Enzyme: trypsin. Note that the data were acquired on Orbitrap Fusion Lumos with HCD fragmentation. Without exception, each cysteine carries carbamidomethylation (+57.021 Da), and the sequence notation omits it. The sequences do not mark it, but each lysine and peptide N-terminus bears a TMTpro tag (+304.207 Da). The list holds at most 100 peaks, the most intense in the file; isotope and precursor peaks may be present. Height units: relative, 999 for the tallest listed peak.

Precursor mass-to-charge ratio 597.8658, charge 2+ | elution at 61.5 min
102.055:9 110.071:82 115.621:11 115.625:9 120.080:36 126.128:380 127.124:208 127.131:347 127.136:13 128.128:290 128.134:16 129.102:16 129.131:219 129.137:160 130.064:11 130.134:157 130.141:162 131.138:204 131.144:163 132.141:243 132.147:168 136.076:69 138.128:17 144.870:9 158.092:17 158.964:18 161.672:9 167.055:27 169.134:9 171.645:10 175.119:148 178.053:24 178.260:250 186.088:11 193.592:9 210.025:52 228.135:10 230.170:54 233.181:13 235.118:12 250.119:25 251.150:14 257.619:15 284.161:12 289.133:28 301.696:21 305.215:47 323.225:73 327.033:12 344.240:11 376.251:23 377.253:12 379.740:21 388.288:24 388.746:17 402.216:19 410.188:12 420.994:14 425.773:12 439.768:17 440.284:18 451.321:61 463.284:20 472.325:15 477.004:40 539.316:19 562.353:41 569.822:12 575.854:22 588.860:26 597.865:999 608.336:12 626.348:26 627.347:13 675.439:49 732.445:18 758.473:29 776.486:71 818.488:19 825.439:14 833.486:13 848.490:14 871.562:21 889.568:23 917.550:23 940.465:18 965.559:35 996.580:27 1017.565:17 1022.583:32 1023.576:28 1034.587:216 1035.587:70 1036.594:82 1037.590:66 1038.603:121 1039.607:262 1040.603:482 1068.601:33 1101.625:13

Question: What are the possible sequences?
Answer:
1. GTVLTLMR (0.99)

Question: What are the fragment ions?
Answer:
175.119	y1
732.445	y6
833.486	y7
463.284	b2
562.353	b3
675.439	b4
776.486	b5
889.568	b6
158.092	y1-NH3
289.133	y2-NH3
402.216	y3-NH3
758.473	b5-H2O
871.562	b6-H2O
588.860	precursor-H2O 2+
597.865	precursor 2+
305.215	whole tag
126.128	reporter ion
127.124	reporter ion
127.131	reporter ion
127.136	reporter ion
128.128	reporter ion
128.134	reporter ion
129.131	reporter ion
129.137	reporter ion
130.134	reporter ion
130.141	reporter ion
131.138	reporter ion
131.144	reporter ion
132.141	reporter ion
132.147	reporter ion